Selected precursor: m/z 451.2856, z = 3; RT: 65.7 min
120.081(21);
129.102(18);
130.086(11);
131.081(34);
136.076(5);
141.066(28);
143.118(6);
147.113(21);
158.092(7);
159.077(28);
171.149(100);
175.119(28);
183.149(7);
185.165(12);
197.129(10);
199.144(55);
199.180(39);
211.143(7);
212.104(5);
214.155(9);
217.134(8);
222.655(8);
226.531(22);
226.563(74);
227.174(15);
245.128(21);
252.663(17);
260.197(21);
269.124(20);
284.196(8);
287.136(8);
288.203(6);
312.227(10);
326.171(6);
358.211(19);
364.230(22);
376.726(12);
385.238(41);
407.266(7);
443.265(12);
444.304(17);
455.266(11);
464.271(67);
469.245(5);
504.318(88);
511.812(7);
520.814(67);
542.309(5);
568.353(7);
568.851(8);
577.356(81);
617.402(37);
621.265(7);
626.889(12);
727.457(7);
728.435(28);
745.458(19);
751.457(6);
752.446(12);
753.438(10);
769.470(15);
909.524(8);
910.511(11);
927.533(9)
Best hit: VVIIGTPIDLRR (99%)
Modifications: none
Chemical formula: C61H110N18O16
Intensity explained: 57%
From protein: GTPase (CBS1_02390, A0ABX5QQP5)
Location: 398-409
Protein's organism: Fervidobacterium changbaicum
Termini: one end was not made by the enzyme
Annotation: {"int GT-CO": 131.081, "int GT-H2O": 141.066, "y1-NH3": 158.092, "int GT": 159.077, "a2": 171.149, "y1": 175.119, "int PI-CO": 183.149, "b2": 199.144, "int II-CO": 199.180, "int PI": 211.143, "y3++": 222.655, "int II": 227.174, "int IIG": 284.196, "b3": 312.227, "int PID": 326.171, "y6-NH3++": 376.726, "y6++": 385.238, "y3": 444.304, "y8-H2O++": 455.266, "y8++": 464.271, "y9-H2O++": 511.812, "y9++": 520.814, "y4-NH3": 542.309, "y10-H2O++": 568.353, "y10-H2O++ 13C": 568.851, "y10++": 577.356, "y11++": 626.889, "y6-H2O": 751.457, "y6-NH3": 752.446, "y6": 769.470, "y8-H2O": 909.524, "y8-NH3": 910.511, "y8": 927.533}

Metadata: The sample is from Fervidobacterium changbaicum. Experimental condition: strain: CBS-1; genome: CP026721. The proteins were cleaved with trypsin. MS instrument: Orbitrap Exploris 480.